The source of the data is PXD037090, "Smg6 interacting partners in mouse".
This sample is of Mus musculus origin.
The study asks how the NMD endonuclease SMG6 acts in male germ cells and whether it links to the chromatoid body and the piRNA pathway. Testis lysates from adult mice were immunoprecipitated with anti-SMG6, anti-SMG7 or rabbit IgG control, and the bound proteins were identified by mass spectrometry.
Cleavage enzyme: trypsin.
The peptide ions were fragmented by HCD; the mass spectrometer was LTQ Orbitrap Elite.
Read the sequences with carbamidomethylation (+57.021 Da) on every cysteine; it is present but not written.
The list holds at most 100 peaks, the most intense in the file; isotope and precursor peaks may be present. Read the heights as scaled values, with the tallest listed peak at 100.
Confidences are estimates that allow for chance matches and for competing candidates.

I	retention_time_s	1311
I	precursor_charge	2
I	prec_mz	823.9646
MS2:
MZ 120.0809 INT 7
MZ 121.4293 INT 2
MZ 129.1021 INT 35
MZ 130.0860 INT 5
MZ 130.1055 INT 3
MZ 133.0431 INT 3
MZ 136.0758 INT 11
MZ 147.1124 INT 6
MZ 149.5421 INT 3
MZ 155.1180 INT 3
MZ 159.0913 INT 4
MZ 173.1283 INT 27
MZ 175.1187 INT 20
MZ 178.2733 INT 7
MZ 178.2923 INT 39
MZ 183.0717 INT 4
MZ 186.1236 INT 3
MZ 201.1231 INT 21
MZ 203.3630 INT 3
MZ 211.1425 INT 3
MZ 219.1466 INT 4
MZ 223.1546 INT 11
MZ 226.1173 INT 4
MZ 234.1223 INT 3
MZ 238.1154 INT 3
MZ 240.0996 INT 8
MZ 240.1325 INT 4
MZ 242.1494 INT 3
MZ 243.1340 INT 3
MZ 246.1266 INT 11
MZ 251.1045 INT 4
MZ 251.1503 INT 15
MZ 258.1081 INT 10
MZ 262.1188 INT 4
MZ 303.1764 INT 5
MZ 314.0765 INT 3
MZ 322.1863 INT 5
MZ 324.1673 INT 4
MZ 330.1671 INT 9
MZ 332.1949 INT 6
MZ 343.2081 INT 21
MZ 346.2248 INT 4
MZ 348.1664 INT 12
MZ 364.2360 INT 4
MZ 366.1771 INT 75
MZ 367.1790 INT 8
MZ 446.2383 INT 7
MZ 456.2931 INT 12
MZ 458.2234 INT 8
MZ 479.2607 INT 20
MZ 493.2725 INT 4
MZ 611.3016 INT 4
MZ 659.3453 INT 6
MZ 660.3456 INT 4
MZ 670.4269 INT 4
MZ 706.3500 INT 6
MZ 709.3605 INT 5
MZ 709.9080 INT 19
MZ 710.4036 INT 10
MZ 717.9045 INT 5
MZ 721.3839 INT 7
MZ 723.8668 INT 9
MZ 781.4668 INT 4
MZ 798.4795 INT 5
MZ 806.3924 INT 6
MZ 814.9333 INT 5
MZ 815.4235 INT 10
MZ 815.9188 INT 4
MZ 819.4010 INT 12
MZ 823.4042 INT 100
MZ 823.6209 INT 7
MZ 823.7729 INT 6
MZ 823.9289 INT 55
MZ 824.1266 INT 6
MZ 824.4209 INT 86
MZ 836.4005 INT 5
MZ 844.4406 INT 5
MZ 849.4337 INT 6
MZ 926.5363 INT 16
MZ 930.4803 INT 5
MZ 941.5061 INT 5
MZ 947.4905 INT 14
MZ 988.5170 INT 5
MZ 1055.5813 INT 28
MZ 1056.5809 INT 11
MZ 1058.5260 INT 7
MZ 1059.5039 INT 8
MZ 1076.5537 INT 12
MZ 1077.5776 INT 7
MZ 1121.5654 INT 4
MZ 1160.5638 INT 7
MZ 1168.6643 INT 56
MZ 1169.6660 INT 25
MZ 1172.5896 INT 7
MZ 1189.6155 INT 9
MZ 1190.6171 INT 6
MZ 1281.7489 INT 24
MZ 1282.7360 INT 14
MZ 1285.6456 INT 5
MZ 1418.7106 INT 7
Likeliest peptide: DIHILEQQTILPAR (near certain, 99%)
Elemental formula: C73H123N21O22; Backbone bonds with an ion: 10 of 13; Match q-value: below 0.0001; Protein's organism: Mus musculus; Measured neutral mass: 1645.915 Da; Residues the ladder does not order: D1-I2, T9-I10, P12-A13
Explained peaks: y1 (175.1187); y3 (343.2081); y4 (456.2931); y6 (670.4269); y7 (798.4795); y8 (926.5363); y9 (1055.5813); y10 (1168.6643); y11 (1281.7489); y12^2+ (709.9080); b3 (366.1771); b4 (479.2607); b6 (721.3839); b3-H2O (348.1664); a2 (201.1231); int. LP (211.1425); int. IH-CO (223.1546); int. EQ-H2O (240.0996); int. LE (243.1340); int. IH (251.1503); int. EQ (258.1081); int. IHI (364.2360); int. HILE (493.2725); b3 13C (367.1790); y12^2+ 13C (710.4036); y9 13C (1056.5809); y10 13C (1169.6660)